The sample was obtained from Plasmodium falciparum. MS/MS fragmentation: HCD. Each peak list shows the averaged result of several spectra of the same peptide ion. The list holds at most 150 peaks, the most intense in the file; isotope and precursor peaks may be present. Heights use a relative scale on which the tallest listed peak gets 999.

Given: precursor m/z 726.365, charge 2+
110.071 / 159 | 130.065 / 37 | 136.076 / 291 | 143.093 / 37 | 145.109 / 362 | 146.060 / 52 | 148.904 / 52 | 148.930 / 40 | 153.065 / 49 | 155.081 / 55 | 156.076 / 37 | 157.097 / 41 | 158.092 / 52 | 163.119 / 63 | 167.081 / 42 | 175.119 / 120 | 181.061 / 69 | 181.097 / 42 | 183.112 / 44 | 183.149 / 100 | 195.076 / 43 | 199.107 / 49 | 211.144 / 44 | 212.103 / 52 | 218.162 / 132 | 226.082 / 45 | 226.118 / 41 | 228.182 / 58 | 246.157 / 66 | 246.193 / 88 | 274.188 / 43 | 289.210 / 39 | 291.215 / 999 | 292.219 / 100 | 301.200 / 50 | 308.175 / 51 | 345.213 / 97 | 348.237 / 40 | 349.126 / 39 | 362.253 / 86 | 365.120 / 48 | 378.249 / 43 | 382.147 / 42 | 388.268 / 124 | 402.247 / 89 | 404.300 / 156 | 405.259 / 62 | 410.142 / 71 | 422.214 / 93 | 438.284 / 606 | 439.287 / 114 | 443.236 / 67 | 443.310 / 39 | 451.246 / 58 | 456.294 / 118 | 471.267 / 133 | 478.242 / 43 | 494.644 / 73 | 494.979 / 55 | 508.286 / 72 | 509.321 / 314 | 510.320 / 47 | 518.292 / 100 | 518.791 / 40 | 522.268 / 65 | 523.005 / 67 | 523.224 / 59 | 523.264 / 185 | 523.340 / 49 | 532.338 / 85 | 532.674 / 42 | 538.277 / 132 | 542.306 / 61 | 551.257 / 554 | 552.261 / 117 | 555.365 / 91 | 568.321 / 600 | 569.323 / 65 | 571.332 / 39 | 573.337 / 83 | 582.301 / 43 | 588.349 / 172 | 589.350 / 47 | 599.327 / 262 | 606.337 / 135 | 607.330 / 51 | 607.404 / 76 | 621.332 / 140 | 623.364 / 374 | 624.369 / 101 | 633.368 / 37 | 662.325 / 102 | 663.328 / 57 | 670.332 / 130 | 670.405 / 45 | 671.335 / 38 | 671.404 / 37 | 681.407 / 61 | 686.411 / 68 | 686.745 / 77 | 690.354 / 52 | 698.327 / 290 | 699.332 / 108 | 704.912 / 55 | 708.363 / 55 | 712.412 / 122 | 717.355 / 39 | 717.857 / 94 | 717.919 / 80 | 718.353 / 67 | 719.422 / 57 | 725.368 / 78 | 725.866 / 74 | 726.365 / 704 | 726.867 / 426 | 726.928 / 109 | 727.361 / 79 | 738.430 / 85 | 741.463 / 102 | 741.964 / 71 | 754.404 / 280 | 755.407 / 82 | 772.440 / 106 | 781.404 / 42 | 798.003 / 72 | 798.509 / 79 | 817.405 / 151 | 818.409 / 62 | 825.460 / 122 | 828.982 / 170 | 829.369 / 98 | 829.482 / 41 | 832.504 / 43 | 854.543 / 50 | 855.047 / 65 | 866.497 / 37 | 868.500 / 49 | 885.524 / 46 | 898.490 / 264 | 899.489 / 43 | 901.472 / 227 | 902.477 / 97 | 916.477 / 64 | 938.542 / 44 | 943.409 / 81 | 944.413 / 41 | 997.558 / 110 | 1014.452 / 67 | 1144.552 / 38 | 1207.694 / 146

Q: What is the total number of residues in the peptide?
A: Its length is 9 residues.

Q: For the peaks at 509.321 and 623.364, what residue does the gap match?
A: A gap of 114.043 fits asparagine (N), residue mass 114.043.

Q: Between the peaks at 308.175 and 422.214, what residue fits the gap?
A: The residue matching the gap of 114.039 is asparagine (N), residue mass 114.043.

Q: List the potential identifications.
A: {"[+144.1021]-YNEFMNAFK[+144.1021]": "very high"}

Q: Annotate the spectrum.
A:
y1	291.215
y2	438.284
y3	509.321
y4	623.364
y5	754.404
y6	901.472
y8	1144.552
b1	308.175
b2	422.214
b3	551.257
b4	698.327
b5	829.369
b6	943.409
b7	1014.452
y1-NH3	274.188
y4-NH3	606.337
a3	523.264
a4	670.332
prec-H2O 2+	717.355
prec-NH3 2+	717.857
prec 2+	726.365
Y immonium	136.076
tag ion	145.109
y1 iso1	292.219
y2 iso1	439.287
y3 iso1	510.320
b3 iso1	552.261
y4-NH3 iso1	607.330
y4 iso1	624.369
a4 iso1	671.335
b4 iso1	699.332
prec-NH3 2+ iso1	718.353
prec 2+ iso1	726.867
prec 2+ iso2	727.361
y5 iso1	755.407
y6 iso1	902.477
b6 iso1	944.413